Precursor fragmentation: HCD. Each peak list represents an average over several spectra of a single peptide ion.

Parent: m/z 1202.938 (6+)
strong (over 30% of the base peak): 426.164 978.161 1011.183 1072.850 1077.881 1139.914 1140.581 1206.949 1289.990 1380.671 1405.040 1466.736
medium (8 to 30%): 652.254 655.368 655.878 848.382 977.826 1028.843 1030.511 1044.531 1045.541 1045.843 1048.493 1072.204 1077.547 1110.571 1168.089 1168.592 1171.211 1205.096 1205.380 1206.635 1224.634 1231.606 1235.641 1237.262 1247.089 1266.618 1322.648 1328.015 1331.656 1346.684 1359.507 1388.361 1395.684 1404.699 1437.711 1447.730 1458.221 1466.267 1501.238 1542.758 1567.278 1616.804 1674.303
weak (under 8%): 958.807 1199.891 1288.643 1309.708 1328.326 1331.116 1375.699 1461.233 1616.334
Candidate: DYFPEPVTVSWNSGALTSGVHTFPAVLQSSGLYSLSSVVTVPSSSLGTQ[+0.9840]TYIC[+57.0215]NVNHKPSNTKVDKR
Confidence: 0.25
Also possible: DYFPEPVTVSWNSGALTSGVHTFPAVLQSSGLYSLSSVVTVPSSSLGTQTYIC[+57.0215]NVNHKPSN[+0.9840]TKVDKR, 0.20; DYFPEPVTVSWNSGALTSGVHTFPAVLQSSGLYSLSSVVTVPSSSLGTQTYIC[+57.0215]NVN[+0.9840]HKPSNTKVDKR, 0.20; DYFPEPVTVSWNSGALTSGVHTFPAVLQSSGLYSLSSVVTVPSSSLGTQTYIC[+57.0215]N[+0.9840]VNHKPSNTKVDKR, 0.20
The doubt is over which residue is modified.
Ion assignments for the first candidate:
| m/z | ion |
|---|---|
| 426.164 | b3 |
| 652.254 | b5 |
| 655.368 | y11^2 |
| 655.878 | y11^2 13C |
| 848.382 | b7 |
| 978.161 | y26^3 |
| 1011.183 | y27^3 |
| 1030.511 | b9-H2O |
| 1048.493 | b9 |
| 1077.881 | y29^3 |
| 1139.914 | y31^3 |
| 1206.635 | y33^3 |
| 1206.949 | y33^3 13C |
| 1235.641 | y34^3 |
| 1247.089 | b23^2 |
| 1289.990 | y35^3 |
| 1309.708 | y11 |
| 1322.648 | b25-NH3^2 |
| 1331.116 | b25^2 |
| 1346.684 | y37^3 |
| 1375.699 | y38^3 |
| 1380.671 | b26^2 |
| 1404.699 | y39^3 |
| 1405.040 | y39^3 13C |
| 1458.221 | y26-NH3^2 |
| 1466.736 | y26^2 |
| 1501.238 | b28^2 |
| 1616.334 | y29^2 |
| 1616.804 | b31^2 |